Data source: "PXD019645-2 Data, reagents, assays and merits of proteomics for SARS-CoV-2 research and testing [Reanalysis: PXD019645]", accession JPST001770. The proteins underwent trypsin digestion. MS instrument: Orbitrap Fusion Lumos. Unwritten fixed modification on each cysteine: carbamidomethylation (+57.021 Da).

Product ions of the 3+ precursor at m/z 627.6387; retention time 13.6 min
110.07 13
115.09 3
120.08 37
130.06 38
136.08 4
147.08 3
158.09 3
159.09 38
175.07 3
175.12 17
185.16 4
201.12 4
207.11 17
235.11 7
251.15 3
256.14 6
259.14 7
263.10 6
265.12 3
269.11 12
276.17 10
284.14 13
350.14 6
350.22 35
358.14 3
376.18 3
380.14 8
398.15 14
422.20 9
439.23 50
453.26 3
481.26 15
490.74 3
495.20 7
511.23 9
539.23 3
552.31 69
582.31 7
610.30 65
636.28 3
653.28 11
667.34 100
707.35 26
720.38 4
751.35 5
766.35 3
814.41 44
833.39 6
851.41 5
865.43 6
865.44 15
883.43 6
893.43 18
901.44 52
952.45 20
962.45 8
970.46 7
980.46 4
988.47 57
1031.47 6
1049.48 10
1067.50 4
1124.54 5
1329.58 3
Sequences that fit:
* VLHMEPWSSFDIYTR [0.99]
Modifications: none
Molecular formula: C87H125N21O24S
Theoretical neutral mass: 1879.8927 Da
Explained intensity: 87%
Backbone bonds with an ion: 12 of 14
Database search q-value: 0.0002
Order taken from the database: V1-H3
Fragment assignments:
110.07 13 immonium H
115.09 3 ?
120.08 37 immonium F
130.06 38 ?
136.08 4 immonium Y
147.08 3 int. SS-CO
158.09 3 y1-NH3
159.09 38 immonium W
175.07 3 int. SS
175.12 17 y1
185.16 4 a2
201.12 4 ?
207.11 17 int. SF-CO
235.11 7 int. SF
251.15 3 int. LH
256.14 6 int. PW-CO
259.14 7 y2-NH3
263.10 6 int. FD
265.12 3 int. YT
269.11 12 int. HM
276.17 10 y2
284.14 13 int. PW
350.14 6 ?
350.22 35 b3
358.14 3 int. MEP
376.18 3 int. FDI
380.14 8 int. HME-H2O
398.15 14 int. HME
422.20 9 y3-NH3
439.23 50 y3
453.26 3 a4
481.26 15 b4
490.74 3 b8²⁺
495.20 7 int. HMEP
511.23 9 y12³⁺
539.23 3 ?
552.31 69 y4
582.31 7 ?
610.30 65 b5
636.28 3 ?
653.28 11 ?
667.34 100 y5
707.35 26 b6
720.38 4 ?
751.35 5 ?
766.35 3 y12²⁺
814.41 44 y6
833.39 6 ?
851.41 5 ?
865.43 6 ?
865.44 15 a7
883.43 6 y7-H2O
893.43 18 b7
901.44 52 y7
952.45 20 ?
962.45 8 b8-H2O
970.46 7 y8-H2O
980.46 4 b8
988.47 57 y8
1031.47 6 ?
1049.48 10 b9-H2O
1067.50 4 b9
1124.54 5 ?
1329.58 3 b11